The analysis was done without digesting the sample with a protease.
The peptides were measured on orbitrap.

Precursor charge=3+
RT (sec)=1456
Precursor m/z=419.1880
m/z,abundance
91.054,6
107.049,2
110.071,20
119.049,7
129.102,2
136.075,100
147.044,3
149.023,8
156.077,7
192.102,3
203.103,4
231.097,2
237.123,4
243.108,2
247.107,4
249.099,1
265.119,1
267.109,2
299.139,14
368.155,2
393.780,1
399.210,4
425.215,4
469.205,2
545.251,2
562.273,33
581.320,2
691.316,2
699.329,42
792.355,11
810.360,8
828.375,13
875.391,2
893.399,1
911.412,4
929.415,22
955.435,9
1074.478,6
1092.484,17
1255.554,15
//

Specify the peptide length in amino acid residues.
It contains 9 residues.

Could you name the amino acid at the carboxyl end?
It is histidine (H).

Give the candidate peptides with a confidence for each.
YYTEHYRSH, 0.99

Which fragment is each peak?
y1 +H at 156.077 | y2 +S at 243.108 | y3 +R at 399.210 | y4 +Y at 562.273 | y5 +H at 699.329 | y6 +E at 828.375 | y7 +T at 929.415 | y8 +Y at 1092.484 | y4-NH3 at 545.251 | y6-H2O at 810.360 | y7-H2O at 911.412 | y8-H2O at 1074.478 | a2 at 299.139 | parent at 1255.554 | TE-CO internal at 203.103 | TE internal at 231.097 | YT-CO internal at 237.123 | YT-H2O internal at 247.107 | EH-H2O internal at 249.099 | YT internal at 265.119 | EH internal at 267.109 | TEH internal at 368.155 | Imm-H at 110.071 | Imm-Y at 136.075